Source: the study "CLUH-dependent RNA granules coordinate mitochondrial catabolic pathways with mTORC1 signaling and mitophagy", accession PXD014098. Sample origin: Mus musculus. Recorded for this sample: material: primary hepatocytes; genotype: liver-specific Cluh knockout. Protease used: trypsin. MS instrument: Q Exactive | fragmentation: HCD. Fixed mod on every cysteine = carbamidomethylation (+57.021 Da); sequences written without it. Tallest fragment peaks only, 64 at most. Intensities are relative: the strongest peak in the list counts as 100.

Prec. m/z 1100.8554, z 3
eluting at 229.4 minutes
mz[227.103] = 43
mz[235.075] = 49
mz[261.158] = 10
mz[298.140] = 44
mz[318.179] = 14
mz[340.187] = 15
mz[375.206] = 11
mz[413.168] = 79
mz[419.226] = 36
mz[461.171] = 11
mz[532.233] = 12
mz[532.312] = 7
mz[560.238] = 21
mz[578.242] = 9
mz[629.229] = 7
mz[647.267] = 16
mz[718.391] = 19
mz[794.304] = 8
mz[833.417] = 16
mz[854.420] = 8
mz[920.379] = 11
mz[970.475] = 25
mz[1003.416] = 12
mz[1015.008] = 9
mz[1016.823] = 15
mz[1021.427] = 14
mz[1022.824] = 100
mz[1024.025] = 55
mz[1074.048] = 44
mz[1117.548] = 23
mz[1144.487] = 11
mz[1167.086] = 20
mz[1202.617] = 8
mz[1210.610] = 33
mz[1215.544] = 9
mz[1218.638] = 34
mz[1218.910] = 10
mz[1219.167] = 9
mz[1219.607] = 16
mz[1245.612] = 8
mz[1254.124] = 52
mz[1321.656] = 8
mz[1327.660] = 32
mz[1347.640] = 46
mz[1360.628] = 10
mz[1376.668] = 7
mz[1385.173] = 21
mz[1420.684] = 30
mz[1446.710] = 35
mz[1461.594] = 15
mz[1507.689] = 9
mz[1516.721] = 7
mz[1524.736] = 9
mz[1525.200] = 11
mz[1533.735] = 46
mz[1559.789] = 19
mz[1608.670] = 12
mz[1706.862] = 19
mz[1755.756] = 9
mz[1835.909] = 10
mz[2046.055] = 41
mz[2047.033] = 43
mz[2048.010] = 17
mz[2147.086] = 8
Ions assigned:
mz,ion
261.16,y2
318.18,y3
419.23,y4
532.31,y5
718.39,y6
833.42,y7
970.48,y8
1117.55,y9
1347.64,y11
1446.71,y12
1559.79,y13
1706.86,y14
1835.91,y15
2046.06,y17
2147.09,y18
1074.05,y18^2
1167.09,y19^2
1210.61,y20^2
1254.12,y21^2
1327.66,y22^2
1385.17,y23^2
1420.68,y24^2
1533.74,y26^2
1022.82,y26^3
235.08,b2
461.17,b4
794.30,b7
1015.01,y17-NH3^2
1245.61,y21-NH3^2
1376.67,y23-NH3^2
1524.74,y26-H2O^2
629.23,b6-H2O
227.10,int(PE)
298.14,int(PEA)
340.19,int(PLE)
413.17,int(PEAD)
560.24,int(PEADF)
647.27,int(PEADFS)
Rank 1: SM[Oxidation]PEADFSSWTPLEFLVETFHDWITGNK
Estimated probability: 90%
Modified residues: oxidation on M2
Calculated monoisotopic mass: 3299.5121 Da
Error: +9.8 ppm
Matched intensity: 73%
Observed mass: 3299.544 Da
Order not fixed by the main ion series: S1-M2, P3-E4, P12-L13, E18-T19, N27-K28